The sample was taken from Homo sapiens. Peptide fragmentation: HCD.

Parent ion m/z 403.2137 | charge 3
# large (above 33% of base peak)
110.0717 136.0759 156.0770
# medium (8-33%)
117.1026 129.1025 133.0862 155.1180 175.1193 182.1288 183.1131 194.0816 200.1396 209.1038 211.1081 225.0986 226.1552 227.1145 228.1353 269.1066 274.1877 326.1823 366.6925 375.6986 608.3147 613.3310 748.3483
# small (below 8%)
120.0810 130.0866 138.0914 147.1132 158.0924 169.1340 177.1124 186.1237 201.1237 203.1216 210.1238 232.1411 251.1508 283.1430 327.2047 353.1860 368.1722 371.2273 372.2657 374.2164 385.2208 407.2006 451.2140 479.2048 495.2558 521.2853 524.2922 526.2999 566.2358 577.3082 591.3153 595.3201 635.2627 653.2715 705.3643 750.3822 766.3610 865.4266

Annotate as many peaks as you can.
- 156.0770: y1 +H
- 227.1145: y2 +A
- 326.1823: y3 +V
- 526.2999: y5 +SI
- 613.3310: y6 +S
- 375.6986: y7²⁺ +H
- 228.1353: b2 +VQ
- 327.2047: b3 +V
- 209.1038: y2-H2O
- 595.3201: y6-H2O
- 366.6925: y7-H2O²⁺
- 210.1238: b2-H2O
- 211.1081: b2-NH3
- 865.4266: b8-NH3
- 200.1396: a2
- 183.1131: int. SI-H2O
- 201.1237: int. SI
- 225.0986: int. HS
- 269.1066: int. MH
- 371.2273: int. SIVA
- 110.0717: immonium H

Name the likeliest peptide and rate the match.
VQVMHSSIVAH (prob. 0.99)

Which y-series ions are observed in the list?
y1, y2, y3, y5, y6 and y7.

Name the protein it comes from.
E3 ubiquitin-protein ligase UBR2 (UBR2, Q8IWV8), residues 300 to 310.

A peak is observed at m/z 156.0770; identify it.
The peak at m/z 156.0770 is the ion y1, which here means the last residue (H), charge 1+.

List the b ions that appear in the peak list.
b2 and b3.